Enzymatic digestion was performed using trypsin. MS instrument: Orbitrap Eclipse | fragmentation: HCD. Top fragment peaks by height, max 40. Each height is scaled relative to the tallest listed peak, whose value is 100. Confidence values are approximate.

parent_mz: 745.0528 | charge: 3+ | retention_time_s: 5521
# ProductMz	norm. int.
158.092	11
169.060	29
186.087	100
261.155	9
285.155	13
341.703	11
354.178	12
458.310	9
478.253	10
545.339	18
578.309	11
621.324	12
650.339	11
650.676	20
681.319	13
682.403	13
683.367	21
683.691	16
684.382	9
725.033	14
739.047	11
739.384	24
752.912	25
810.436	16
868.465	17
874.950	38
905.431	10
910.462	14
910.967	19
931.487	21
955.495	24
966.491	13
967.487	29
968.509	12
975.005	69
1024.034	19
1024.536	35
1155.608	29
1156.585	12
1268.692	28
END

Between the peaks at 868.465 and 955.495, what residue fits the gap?
It works out to 87.030, which fits serine (S) (residue mass 87.032).

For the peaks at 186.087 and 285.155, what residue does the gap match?
The spacing comes out at 99.068. That corresponds to valine (V), residue mass 99.068.

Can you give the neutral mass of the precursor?
Mass (neutral) 2232.137 Da, computed as (m/z − 1.00728) × 3.

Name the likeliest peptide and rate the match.
ANVSIEDHVISLSGEHSIIGR
How sure: 0.99

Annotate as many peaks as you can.
a2+ = 158.092, b2-NH3+ = 169.060, b2+ = 186.087, b3+ = 285.155, y6++ = 341.703, b4-H2O+ = 354.178, y4+ = 458.310, y9++ = 478.253, y5+ = 545.339, y11++ = 578.309, y18+++ = 650.339, y18+++ iso1 = 650.676, y6+ = 682.403, b13++ = 683.367, y13++ = 684.382, precursor-H2O+++ = 739.047, precursor-NH3+++ = 739.384, y14++ = 752.912, y15++ = 810.436, y8+ = 868.465, y16++ = 874.950, y17++ = 931.487, y9+ = 955.495, y18-NH3++ = 966.491, y18++ = 975.005, y19++ = 1024.536, y11+ = 1155.608, y12+ = 1268.692